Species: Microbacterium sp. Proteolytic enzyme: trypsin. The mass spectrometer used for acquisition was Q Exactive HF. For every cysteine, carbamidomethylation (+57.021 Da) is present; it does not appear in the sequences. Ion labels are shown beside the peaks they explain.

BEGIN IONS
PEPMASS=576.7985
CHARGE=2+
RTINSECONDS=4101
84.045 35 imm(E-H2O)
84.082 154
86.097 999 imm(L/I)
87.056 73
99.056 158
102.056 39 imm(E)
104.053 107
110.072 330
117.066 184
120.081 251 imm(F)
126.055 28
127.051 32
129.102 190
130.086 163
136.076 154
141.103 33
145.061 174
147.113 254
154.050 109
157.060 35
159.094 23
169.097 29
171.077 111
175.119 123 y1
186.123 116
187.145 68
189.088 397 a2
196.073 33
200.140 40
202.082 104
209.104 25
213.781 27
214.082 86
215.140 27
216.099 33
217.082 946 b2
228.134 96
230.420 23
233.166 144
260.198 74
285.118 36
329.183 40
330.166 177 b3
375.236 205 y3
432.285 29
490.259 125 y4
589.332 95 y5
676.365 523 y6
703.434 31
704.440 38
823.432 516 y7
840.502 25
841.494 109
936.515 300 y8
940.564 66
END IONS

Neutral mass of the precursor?
Computed: 1151.582 Da. Method: (m/z − 1.00728) × 2.

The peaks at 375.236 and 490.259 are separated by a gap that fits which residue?
Spacing 115.023 -> aspartate (D), residue mass 115.027.

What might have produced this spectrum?
  SELFSVDSLR [99%]

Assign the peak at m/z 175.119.
The peak at m/z 175.119 is assigned to y1, which represents the last residue (R), charge 1+.

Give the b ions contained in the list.
b2 and b3.

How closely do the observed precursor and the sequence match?
Calculated m/z 576.7984 implies an error of +0.2 ppm.

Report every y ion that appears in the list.
y1, y3, y4, y5, y6, y7 and y8.